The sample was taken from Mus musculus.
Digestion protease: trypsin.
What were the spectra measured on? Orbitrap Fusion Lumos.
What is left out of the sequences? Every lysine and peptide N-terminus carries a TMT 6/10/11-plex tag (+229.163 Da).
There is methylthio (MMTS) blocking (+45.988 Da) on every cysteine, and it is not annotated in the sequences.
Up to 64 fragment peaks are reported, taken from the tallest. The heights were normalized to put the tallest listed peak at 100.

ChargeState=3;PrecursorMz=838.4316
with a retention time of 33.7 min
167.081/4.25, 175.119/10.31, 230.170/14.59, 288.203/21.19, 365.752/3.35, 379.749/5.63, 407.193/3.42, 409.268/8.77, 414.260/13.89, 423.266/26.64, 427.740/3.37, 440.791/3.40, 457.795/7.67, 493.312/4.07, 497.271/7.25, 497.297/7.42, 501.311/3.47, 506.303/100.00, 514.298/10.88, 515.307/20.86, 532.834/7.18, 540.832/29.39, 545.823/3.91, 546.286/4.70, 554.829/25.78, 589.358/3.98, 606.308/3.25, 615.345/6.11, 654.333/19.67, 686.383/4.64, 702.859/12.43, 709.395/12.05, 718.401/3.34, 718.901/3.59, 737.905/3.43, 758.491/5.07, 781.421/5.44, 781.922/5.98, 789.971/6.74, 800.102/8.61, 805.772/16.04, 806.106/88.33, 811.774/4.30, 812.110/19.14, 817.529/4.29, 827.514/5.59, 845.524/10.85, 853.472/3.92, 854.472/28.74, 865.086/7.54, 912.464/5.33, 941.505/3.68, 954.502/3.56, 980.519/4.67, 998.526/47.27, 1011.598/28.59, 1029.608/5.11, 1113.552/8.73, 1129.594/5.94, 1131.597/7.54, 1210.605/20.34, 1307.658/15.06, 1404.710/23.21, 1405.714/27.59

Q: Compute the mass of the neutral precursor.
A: 2512.273 Da, from (m/z − 1.00728) × 3.

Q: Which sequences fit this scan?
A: {"GNKSPS[+79.9663]PPPDGSPAATPEIR": 0.98}

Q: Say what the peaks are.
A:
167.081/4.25 [none], 175.119/10.31 [y1], 230.170/14.59 [cleaved tag], 288.203/21.19 [y2], 365.752/3.35 [none], 379.749/5.63 [b3^2], 407.193/3.42 [int. PPPD], 409.268/8.77 [none], 414.260/13.89 [b4-H2O^2], 423.266/26.64 [b4^2], 427.740/3.37 [y8^2], 440.791/3.40 [none], 457.795/7.67 [none], 493.312/4.07 [none], 497.271/7.25 [y4-NH3], 497.297/7.42 [none], 501.311/3.47 [none], 506.303/100.00 [b6-H3PO4^2], 514.298/10.88 [y4], 515.307/20.86 [none], 532.834/7.18 [none], 540.832/29.39 [none], 545.823/3.91 [none], 546.286/4.70 [b6-H2O^2], 554.829/25.78 [b7-H3PO4^2], 589.358/3.98 [none], 606.308/3.25 [none], 615.345/6.11 [y5], 654.333/19.67 [y13^2], 686.383/4.64 [y6], 702.859/12.43 [y14^2], 709.395/12.05 [b10-H3PO4^2], 718.401/3.34 [none], 718.901/3.59 [none], 737.905/3.43 [b11-H3PO4^2], 758.491/5.07 [b3], 781.421/5.44 [b12-H3PO4^2], 781.922/5.98 [b12-H3PO4^2 M+1], 789.971/6.74 [none], 800.102/8.61 [none], 805.772/16.04 [precursor-H3PO4^3], 806.106/88.33 [none], 811.774/4.30 [none], 812.110/19.14 [none], 817.529/4.29 [a4], 827.514/5.59 [b4-H2O], 845.524/10.85 [b4], 853.472/3.92 [none], 854.472/28.74 [y8], 865.086/7.54 [none], 912.464/5.33 [none], 941.505/3.68 [y9], 954.502/3.56 [none], 980.519/4.67 [y10-H2O], 998.526/47.27 [y10], 1011.598/28.59 [b6-H3PO4], 1029.608/5.11 [none], 1113.552/8.73 [y11], 1129.594/5.94 [none], 1131.597/7.54 [none], 1210.605/20.34 [y12], 1307.658/15.06 [y13], 1404.710/23.21 [y14], 1405.714/27.59 [y14 M+1]

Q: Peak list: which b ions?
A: b3 and b4.

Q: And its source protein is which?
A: Myc box-dependent-interacting protein 1 (Bin1, O08539), residues 293 to 312.